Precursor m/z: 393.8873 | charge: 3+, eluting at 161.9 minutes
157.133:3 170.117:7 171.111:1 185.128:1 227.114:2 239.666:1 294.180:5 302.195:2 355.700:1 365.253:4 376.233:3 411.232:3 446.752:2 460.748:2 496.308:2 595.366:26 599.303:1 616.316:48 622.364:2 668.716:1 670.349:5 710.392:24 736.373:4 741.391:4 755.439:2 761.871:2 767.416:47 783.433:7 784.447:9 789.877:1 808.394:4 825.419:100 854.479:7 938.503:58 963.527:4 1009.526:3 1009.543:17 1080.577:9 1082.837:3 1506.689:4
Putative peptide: QLIDHEIVGR 40%; alternatively QIIDHEIVGR 40%; alternatively another sequence or form 20%
Neutral mass: 1178.640 Da
Fragment assignments (best match):
m/z 355.700: y6++
m/z 460.748: y8-H2O++
m/z 710.392: y6
m/z 808.394: y7-NH3
m/z 825.419: y7
m/z 938.503: y8

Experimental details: The sample originates from Physcomitrium patens. Peptides were produced with trypsin as the protease. What were the spectra measured on? LTQ Orbitrap Velos.